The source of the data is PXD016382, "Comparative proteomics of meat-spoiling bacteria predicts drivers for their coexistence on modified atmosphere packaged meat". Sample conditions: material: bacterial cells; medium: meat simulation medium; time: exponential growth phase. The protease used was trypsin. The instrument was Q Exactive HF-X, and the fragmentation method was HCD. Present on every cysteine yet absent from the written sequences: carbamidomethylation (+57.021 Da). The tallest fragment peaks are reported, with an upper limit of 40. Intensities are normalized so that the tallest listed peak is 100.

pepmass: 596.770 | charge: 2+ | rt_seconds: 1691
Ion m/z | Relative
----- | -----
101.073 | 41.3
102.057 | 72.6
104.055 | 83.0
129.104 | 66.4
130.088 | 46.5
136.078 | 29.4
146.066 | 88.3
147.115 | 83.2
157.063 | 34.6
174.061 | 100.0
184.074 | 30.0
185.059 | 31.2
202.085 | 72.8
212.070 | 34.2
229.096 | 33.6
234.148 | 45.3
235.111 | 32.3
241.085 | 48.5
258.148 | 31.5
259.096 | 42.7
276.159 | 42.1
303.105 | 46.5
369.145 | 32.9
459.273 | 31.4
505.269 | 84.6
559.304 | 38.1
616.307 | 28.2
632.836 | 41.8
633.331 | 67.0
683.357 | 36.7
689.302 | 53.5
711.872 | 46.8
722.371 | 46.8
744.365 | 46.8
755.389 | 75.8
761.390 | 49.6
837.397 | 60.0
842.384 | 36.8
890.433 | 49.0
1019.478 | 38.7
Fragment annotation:
m/z 147.115: y(1) +K
m/z 276.159: y(2) +E
m/z 505.269: y(4) +TQ
m/z 633.331: y(5) +Q
m/z 761.390: y(6) +Q
m/z 890.433: y(7) +E
m/z 1019.478: y(8) +E
m/z 174.061: b(1) +(ac)-M
m/z 303.105: b(2) +E
m/z 129.104: y(1)-H2O
m/z 130.088: y(1)-NH3
m/z 258.148: y(2)-H2O
m/z 616.307: y(5)-NH3
m/z 744.365: y(6)-NH3
m/z 146.066: a(1)
m/z 241.085: internal EE-H2O
m/z 259.096: internal EE
m/z 101.073: Q immonium
m/z 102.057: E immonium
m/z 104.055: M immonium
Ranked matches:
* (ac)-MEEQQTQEK (confidence 0.99)
Chemical formula: C47H77N13O21S
Monoisotopic mass: 1191.5078 Da
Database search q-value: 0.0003
Protein's organism: Carnobacterium divergens
Neutral mass: 1191.525 Da